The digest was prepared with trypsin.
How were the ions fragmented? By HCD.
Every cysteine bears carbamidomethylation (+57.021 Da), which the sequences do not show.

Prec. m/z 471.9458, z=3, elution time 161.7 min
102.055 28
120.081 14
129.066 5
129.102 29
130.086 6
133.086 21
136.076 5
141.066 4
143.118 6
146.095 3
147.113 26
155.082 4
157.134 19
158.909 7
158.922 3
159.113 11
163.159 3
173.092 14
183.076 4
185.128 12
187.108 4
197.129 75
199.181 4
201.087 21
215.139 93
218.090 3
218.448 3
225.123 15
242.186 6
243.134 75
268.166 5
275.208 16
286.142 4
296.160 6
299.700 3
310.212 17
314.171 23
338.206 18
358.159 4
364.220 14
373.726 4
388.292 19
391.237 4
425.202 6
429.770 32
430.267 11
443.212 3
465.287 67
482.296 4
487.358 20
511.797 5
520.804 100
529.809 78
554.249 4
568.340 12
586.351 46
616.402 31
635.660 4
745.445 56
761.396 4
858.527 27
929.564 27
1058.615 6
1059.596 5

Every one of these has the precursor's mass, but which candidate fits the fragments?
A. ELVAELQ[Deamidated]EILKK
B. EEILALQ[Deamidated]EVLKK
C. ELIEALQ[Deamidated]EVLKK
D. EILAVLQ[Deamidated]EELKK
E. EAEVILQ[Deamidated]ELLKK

Option C, ELIEALQ[Deamidated]EVLKK.

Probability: 0.99
Assignments:
102.055 → a1
129.102 → y1-H2O
130.086 → y1-NH3
147.113 → y1
157.134 → internal-AL-CO
173.092 → internal-EA-CO
183.076 → internal-EA-H2O
185.128 → internal-AL
201.087 → internal-EA
215.139 → a2
225.123 → b2-H2O
242.186 → internal-LK
243.134 → b2
275.208 → y2
296.160 → internal-IEA-H2O
299.700 → y5-H2O^2+
314.171 → internal-IEA
338.206 → b3-H2O
358.159 → internal-Q[Deamidated]EV
364.220 → y6-H2O^2+
388.292 → y3
391.237 → y10^3+
429.770 → y7^2+
443.212 → internal-EALQ[Deamidated]
465.287 → y8^2+
487.358 → y4
520.804 → y9-H2O^2+
529.809 → y9^2+
586.351 → y10^2+
616.402 → y5
745.445 → y6
858.527 → y7
929.564 → y8
1058.615 → y9